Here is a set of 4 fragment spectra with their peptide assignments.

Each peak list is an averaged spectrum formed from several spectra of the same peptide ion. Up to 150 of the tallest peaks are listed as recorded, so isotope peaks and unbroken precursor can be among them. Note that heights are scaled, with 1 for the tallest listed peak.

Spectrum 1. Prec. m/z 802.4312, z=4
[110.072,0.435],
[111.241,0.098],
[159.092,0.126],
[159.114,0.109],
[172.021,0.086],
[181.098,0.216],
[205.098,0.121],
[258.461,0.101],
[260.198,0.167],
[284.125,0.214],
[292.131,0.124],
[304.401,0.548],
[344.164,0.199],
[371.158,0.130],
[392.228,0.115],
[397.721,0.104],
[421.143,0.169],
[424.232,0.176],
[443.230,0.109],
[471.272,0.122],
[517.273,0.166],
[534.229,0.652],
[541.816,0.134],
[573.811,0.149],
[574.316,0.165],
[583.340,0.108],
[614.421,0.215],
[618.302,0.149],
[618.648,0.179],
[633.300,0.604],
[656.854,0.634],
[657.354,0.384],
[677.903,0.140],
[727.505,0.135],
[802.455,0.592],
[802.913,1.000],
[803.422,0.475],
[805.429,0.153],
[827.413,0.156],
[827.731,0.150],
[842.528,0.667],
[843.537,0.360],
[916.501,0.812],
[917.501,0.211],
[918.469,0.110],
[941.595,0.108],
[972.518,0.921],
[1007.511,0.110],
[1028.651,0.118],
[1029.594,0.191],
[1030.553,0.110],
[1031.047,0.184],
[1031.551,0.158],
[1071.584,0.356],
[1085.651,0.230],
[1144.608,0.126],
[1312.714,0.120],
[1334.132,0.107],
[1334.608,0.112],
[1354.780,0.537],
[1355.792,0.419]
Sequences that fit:
1. M[Oxidation]PVVPLHGWLPDAHSQAPTAGSVDLAGILLK, 0.90
Cleavages seen: 14 of 30
Species: Escherichia coli
Peak annotations:
110.072  imm(H)
159.092  imm(W)
181.098  b2-CH4SO
260.198  y2
284.125  int. PDA
344.164  b3
424.232  b8++
443.230  b4
517.273  b9++
573.811  b10++
574.316  b10++ isotope
614.421  y6
618.302  b17+++
677.903  y14++
727.505  y7
827.413  b15++
842.528  y8
843.537  y8 isotope
916.501  y19-NH3++
918.469  b17-NH3++
941.595  y9
1028.651  y10
1031.047  y21++
1031.551  y21++ isotope
1085.651  y11
1354.780  y14
1355.792  y14 isotope

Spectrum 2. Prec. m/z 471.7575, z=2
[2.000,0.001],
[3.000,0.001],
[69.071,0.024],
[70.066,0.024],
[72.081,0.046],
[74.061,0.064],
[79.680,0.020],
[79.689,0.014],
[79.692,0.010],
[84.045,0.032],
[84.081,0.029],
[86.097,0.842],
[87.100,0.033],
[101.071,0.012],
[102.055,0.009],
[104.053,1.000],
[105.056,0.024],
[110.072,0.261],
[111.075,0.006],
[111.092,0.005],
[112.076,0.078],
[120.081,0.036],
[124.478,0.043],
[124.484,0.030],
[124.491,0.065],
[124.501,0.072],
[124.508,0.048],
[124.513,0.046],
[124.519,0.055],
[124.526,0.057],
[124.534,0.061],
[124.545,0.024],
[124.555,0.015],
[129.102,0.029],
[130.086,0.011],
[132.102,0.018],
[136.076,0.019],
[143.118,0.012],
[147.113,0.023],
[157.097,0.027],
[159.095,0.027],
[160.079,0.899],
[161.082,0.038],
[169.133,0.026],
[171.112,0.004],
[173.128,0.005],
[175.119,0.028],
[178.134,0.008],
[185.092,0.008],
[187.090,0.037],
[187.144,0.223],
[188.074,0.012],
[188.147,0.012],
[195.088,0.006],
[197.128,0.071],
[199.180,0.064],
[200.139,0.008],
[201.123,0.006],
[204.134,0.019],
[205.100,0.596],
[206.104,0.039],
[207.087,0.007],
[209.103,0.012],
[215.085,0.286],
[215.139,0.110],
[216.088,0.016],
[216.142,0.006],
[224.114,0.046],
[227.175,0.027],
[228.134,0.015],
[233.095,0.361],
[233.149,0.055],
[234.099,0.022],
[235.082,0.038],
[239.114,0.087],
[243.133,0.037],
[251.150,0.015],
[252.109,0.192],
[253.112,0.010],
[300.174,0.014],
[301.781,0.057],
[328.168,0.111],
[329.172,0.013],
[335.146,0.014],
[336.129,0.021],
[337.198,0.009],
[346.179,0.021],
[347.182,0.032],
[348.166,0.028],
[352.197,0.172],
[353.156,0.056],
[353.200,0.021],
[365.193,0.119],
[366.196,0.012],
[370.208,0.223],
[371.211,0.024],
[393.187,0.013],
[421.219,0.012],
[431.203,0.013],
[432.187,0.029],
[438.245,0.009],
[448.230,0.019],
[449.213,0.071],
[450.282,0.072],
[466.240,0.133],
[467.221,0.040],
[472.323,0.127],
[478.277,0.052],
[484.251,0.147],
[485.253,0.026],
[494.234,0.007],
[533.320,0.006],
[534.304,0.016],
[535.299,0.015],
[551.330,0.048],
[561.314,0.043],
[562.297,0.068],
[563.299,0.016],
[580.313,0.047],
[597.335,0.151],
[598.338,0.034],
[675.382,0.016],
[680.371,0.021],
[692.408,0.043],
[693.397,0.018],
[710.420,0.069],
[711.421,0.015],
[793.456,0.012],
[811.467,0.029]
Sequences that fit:
1. MTILNHTL, 0.99
Cleavages seen: 7 of 7
Species: Escherichia coli
Peak annotations:
74.061  imm(T)
86.097  imm(L/I)
87.100  imm(L/I) isotope
104.053  imm(M)
105.056  imm(M) isotope
110.072  imm(H)
111.075  imm(H) isotope
132.102  y1
199.180  int. IL-CO
200.139  int. LN-CO
205.100  a2
206.104  a2 isotope
215.085  b2-H2O
215.139  y2-H2O
216.088  b2-H2O isotope
216.142  y2-H2O isotope
224.114  int. NH-CO
227.175  int. IL
228.134  int. LN
233.095  b2
233.149  y2
234.099  b2 isotope
239.114  int. HT
252.109  int. NH
253.112  int. NH isotope
328.168  b3-H2O
329.172  b3-H2O isotope
335.146  int. NHT-H2O
346.179  b3
352.197  y3-H2O
353.156  int. NHT
353.200  y3-H2O isotope
365.193  int. LNH
366.196  int. LNH isotope
370.208  y3
371.211  y3 isotope
466.240  y4-H2O
467.221  y4-NH3
478.277  int. ILNH
484.251  y4
485.253  y4 isotope
580.313  y5-NH3
597.335  y5
598.338  y5 isotope
692.408  y6-H2O
693.397  y6-NH3
710.420  y6
711.421  y6 isotope
793.456  y7-H2O
811.467  y7

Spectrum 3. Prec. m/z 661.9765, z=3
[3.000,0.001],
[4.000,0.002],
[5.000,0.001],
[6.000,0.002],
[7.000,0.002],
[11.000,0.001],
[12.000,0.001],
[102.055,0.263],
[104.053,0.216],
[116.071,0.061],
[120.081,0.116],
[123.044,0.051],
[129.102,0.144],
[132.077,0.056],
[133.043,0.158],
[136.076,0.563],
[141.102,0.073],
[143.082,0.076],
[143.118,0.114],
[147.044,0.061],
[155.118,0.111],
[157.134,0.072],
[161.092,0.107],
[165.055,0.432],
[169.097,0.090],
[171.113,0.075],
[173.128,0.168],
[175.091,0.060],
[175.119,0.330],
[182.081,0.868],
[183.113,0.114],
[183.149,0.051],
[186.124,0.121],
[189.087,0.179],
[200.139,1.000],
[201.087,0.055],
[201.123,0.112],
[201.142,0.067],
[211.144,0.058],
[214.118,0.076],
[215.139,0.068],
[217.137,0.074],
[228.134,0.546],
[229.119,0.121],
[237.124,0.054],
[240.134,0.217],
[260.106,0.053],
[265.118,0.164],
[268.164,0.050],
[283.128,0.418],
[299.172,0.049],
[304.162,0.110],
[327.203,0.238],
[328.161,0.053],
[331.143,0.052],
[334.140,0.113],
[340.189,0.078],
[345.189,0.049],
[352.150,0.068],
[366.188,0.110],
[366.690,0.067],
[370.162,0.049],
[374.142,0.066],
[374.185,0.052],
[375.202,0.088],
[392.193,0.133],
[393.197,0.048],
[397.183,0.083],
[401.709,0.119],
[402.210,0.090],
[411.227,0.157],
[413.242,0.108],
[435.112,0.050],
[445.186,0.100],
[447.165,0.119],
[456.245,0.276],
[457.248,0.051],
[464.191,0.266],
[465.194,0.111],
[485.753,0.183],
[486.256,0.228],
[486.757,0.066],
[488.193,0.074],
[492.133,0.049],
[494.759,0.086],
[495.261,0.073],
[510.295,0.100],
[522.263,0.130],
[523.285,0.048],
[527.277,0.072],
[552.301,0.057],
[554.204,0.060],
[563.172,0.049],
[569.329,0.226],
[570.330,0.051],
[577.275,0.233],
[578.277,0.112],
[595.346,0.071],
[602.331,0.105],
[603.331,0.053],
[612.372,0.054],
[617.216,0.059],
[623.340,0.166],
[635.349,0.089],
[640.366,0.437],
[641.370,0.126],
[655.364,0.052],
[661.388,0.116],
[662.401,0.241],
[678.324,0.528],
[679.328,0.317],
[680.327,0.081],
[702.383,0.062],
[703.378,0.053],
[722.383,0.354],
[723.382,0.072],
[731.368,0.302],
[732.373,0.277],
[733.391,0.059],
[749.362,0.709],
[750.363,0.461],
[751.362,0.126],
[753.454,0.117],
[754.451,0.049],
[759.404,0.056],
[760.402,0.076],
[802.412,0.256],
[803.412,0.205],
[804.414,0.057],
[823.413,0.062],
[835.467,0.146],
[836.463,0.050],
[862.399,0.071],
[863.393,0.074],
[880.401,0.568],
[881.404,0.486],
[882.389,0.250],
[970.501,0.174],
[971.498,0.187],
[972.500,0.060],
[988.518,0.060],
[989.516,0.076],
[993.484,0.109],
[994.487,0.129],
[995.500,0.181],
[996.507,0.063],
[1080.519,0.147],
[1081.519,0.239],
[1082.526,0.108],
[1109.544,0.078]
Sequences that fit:
1. NIVELAIEAGC[Carbamidomethyl]NC[Carbamidomethyl]VASTY, 0.90
Cleavages seen: 9 of 17
Species: Escherichia coli
Peak annotations:
102.055  imm(E)
133.043  imm(C(cam))
136.076  imm(Y)
182.081  y1
200.139  a2
201.142  a2 isotope
228.134  b2
265.118  y2-H2O
283.128  y2
327.203  b3
331.143  int. C[Carbamidomethyl]VA
352.150  y3-H2O
370.162  y3
413.242  int. VELA
435.112  int. C[Carbamidomethyl]NC[Carbamidomethyl]
445.186  int. NC[Carbamidomethyl]VA
456.245  b4
457.248  b4 isotope
492.133  int. GC[Carbamidomethyl]NC[Carbamidomethyl]
552.301  b5-NH3
569.329  b5
570.330  b5 isotope
612.372  a6
623.340  b6-NH3
640.366  b6
641.370  b6 isotope
753.454  b7
754.451  b7 isotope

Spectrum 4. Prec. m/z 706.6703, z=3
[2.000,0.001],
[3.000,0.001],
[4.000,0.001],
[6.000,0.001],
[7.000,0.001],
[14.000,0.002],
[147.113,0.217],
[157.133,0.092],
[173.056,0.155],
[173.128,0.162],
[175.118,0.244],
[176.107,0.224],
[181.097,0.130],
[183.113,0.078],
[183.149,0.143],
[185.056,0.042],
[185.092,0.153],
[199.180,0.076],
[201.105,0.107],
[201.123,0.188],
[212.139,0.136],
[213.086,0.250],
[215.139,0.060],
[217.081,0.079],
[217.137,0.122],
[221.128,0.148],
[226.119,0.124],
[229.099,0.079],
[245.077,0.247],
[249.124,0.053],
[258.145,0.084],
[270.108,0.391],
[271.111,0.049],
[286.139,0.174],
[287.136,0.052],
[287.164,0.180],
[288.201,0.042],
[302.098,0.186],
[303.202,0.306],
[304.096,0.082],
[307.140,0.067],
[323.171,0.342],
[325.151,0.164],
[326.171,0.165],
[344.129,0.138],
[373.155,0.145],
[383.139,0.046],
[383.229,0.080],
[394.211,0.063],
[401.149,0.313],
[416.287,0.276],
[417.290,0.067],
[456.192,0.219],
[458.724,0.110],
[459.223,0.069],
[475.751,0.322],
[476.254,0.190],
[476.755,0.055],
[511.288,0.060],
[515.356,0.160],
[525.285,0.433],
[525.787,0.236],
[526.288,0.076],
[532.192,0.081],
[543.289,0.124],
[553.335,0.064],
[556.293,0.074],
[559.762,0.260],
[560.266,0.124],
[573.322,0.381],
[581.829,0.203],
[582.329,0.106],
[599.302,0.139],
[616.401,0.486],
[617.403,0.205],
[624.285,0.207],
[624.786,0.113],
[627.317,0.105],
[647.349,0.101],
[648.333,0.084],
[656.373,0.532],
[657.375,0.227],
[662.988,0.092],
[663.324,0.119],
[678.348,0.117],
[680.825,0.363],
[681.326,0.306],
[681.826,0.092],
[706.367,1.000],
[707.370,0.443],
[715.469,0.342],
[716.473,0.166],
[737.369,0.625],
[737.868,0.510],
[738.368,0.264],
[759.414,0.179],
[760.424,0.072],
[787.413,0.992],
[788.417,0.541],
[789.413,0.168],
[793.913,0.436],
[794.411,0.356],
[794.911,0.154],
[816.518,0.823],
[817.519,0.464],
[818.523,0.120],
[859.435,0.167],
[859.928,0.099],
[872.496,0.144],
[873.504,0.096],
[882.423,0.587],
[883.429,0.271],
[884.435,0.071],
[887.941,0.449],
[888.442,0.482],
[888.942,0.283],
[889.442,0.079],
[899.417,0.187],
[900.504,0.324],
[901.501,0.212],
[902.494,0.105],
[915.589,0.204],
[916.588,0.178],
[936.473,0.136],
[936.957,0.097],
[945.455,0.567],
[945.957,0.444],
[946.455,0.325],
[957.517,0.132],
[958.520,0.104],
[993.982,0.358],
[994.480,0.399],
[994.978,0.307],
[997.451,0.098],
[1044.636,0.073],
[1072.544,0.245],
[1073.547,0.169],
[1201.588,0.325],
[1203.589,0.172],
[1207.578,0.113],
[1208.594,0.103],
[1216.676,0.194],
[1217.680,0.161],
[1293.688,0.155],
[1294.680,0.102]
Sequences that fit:
1. MPDGMILLEMAPMDNQRR, 0.99
Cleavages seen: 12 of 17
Species: Escherichia coli
Peak annotations:
175.118  y1
201.105  a2
229.099  b2
270.108  int. PDG
271.111  int. PDG isotope
287.164  y4++
304.096  int. DGM
344.129  b3
373.155  a4
383.139  b4-H2O
401.149  b4
458.724  y7++
459.223  y7++ isotope
532.192  b5
556.293  y4-NH3
559.762  y9++
560.266  y9++ isotope
573.322  y4
624.285  y10++
624.786  y10++ isotope
627.317  int. PDGMIL
662.988  y17+++
663.324  y17+++ isotope
680.825  y11++
681.326  y11++ isotope
681.826  y11++ 2nd isotope
737.369  y12++
737.868  y12++ isotope
738.368  y12++ 2nd isotope
793.913  y13++
794.411  y13++ isotope
794.911  y13++ 2nd isotope
859.435  y14++
859.928  y14++ isotope
887.941  y15++
888.442  y15++ isotope
888.942  y15++ 2nd isotope
889.442  y15++ 3rd isotope
899.417  y7-NH3
945.455  y16++
945.957  y16++ isotope
946.455  y16++ 2nd isotope
993.982  y17++
994.480  y17++ isotope
994.978  y17++ 2nd isotope

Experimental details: In terms of species, the sample is from Escherichia coli. Fragmentation technique: HCD.